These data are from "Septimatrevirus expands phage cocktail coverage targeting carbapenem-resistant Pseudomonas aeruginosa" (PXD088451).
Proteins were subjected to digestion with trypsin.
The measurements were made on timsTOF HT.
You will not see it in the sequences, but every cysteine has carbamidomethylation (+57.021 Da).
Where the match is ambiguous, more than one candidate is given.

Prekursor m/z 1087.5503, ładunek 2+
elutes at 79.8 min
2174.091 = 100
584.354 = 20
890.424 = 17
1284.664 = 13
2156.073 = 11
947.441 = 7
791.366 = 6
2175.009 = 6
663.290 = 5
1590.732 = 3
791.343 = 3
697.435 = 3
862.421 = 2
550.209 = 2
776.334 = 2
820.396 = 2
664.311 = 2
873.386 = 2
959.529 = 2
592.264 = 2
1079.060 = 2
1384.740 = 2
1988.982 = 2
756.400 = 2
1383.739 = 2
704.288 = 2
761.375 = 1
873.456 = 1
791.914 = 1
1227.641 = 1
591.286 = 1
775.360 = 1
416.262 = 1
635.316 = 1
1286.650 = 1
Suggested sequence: ALDEYAQVGPGNDFLPAQLR
Certainty: secure, 99%
Other candidates: none
Molecular formula: C97H148N26O31
Explained intensity: 82%
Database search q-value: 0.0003
Measured neutral mass: 2173.086 Da
Residues whose order the peaks leave open: A1-E4, P10-N12, D13-F14, P16-A17, Q18-R20
Identified fragments: y3 at 416.26 | y5 at 584.35 | y6 at 697.44 | y8 at 959.53 | y11 at 1227.64 | y12 at 1284.66 | y13 at 1383.74 | y14²⁺ at 756.40 | y15²⁺ at 791.91 | y16²⁺ at 873.46 | b5 at 592.26 | b6 at 663.29 | b7 at 791.37 | b8 at 890.42 | b9 at 947.44 | b15 at 1590.73 | b8-NH3 at 873.39 | precursor at 2174.09 | y13+i at 1384.74